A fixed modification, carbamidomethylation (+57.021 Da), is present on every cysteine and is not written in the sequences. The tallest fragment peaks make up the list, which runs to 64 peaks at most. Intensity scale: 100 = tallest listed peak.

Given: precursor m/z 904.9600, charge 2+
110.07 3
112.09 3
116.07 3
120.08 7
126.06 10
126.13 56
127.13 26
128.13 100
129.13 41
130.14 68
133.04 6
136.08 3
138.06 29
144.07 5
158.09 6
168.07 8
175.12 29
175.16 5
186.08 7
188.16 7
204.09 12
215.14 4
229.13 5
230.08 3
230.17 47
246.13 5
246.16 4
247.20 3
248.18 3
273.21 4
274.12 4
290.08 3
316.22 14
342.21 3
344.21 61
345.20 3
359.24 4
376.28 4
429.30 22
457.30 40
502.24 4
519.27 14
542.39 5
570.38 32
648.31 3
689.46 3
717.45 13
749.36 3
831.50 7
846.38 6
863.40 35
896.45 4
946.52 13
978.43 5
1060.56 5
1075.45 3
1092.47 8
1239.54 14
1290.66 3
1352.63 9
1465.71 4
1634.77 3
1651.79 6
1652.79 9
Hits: {"TKNLLFNDNTECLAR": "very likely, 90%"}
Molecular formula: C76H125N23O26S
Theoretical neutral mass: 1807.8887 Da
Share of listed intensity explained: 20%
Bonds covered: 12 of 14
Observed mass: 1807.905 Da
Residues whose order the peaks leave open: T1-N3
Labelled peaks:
110.07 3 n/a
112.09 3 imm. R-NH3
116.07 3 n/a
120.08 7 imm. F
126.06 10 n/a
126.13 56 n/a
127.13 26 n/a
128.13 100 n/a
129.13 41 n/a
130.14 68 n/a
133.04 6 imm. C(cam)
136.08 3 n/a
138.06 29 n/a
144.07 5 n/a
158.09 6 y1-NH3
168.07 8 n/a
175.12 29 y1
175.16 5 n/a
186.08 7 n/a
188.16 7 n/a
204.09 12 n/a
215.14 4 n/a
229.13 5 y2-NH3
230.08 3 n/a
230.17 47 n/a
246.13 5 n/a
246.16 4 y2
247.20 3 n/a
248.18 3 n/a
273.21 4 n/a
274.12 4 n/a
290.08 3 n/a
316.22 14 n/a
342.21 3 y3-NH3
344.21 61 n/a
345.20 3 n/a
359.24 4 y3
376.28 4 n/a
429.30 22 n/a
457.30 40 n/a
502.24 4 y4-NH3
519.27 14 y4
542.39 5 n/a
570.38 32 n/a
648.31 3 y5
689.46 3 n/a
717.45 13 n/a
749.36 3 y6
831.50 7 n/a
846.38 6 y7-NH3
863.40 35 y7
896.45 4 n/a
946.52 13 n/a
978.43 5 y8
1060.56 5 n/a
1075.45 3 y9-NH3
1092.47 8 y9
1239.54 14 y10
1290.66 3 n/a
1352.63 9 y11
1465.71 4 y12
1634.77 3 b14
1651.79 6 n/a
1652.79 9 n/a

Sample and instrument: Organism(s): Homo sapiens. Recorded for this sample: material: induced sputum supernatant. Fragmentation = HCD.